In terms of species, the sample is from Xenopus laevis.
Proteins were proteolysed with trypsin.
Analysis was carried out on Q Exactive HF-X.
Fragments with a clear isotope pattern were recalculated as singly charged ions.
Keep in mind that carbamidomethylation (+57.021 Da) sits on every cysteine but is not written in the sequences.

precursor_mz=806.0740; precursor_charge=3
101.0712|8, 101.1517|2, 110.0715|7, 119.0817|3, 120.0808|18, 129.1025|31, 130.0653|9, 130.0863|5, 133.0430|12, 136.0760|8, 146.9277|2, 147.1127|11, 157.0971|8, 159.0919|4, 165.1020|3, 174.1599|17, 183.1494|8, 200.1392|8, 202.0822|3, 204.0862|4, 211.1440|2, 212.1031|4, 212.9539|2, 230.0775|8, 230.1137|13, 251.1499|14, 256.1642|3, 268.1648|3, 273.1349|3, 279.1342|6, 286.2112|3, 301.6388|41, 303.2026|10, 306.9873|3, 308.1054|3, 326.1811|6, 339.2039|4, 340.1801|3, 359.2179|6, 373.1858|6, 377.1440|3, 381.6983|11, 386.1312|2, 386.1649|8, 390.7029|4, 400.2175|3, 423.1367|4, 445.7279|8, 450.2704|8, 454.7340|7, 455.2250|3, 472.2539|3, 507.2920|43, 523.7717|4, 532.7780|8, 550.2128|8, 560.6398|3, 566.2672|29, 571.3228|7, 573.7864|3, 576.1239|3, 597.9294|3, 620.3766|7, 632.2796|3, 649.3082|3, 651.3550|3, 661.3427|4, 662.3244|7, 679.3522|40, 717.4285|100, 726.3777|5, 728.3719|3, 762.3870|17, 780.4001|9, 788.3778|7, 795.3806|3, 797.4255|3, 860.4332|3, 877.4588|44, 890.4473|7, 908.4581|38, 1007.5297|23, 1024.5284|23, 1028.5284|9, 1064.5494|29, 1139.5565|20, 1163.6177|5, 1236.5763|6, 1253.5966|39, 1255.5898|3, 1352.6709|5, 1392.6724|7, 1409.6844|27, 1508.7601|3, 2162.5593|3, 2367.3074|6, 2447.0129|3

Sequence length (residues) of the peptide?
Residues: 22.

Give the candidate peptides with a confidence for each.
{"LHSNNITQVGVNDFCPIGFGVK": "99%"}

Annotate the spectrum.
147.1127 is y1+; 303.2026 is y3+; 450.2704 is y4+; 507.2920 is y5+; 620.3766 is y6+; 717.4285 is y7+; 359.2179 is y7++; 877.4588 is y8+; 1024.5284 is y9+; 1139.5565 is y10+; 1253.5966 is y11+; 1352.6709 is y12+; 1409.6844 is y13+; 1508.7601 is y14+; 251.1499 is b2+; 566.2672 is b5+; 679.3522 is b6+; 340.1801 is b6++; 780.4001 is b7+; 390.7029 is b7++; 908.4581 is b8+; 454.7340 is b8++; 1007.5297 is b9+; 1064.5494 is b10+; 532.7780 is b10++; 1163.6177 is b11+; 129.1025 is y1-H2O+; 130.0863 is y1-NH3+; 860.4332 is y8-NH3+; 1236.5763 is y11-NH3+; 661.3427 is b6-H2O+; 662.3244 is b6-NH3+; 762.3870 is b7-H2O+; 381.6983 is b7-H2O++; 890.4473 is b8-H2O+; 445.7279 is b8-H2O++; 523.7717 is b10-H2O++; 651.3550 is a6+; 157.0971 is internal VG; 183.1494 is internal PI-CO; 202.0822 is internal SN; 211.1440 is internal PI; 212.1031 is internal TQ-H2O; 230.0775 is internal ND; 230.1137 is internal TQ; 256.1642 is internal VGV; 268.1648 is internal PIG; 308.1054 is internal FC; 377.1440 is internal NDF; 386.1649 is internal GVND; 472.2539 is internal PIGFG; 571.3228 is internal PIGFGV; 101.0712 is immonium Q; 110.0715 is immonium H; 120.0808 is immonium F; 133.0430 is immonium C(cam)

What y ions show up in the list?
y1, y3, y4, y5, y6, y7, y8, y9, y10, y11, y12, y13 and y14.

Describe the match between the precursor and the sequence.
Referenced to the computed m/z of 806.0741, the error is -0.1 ppm.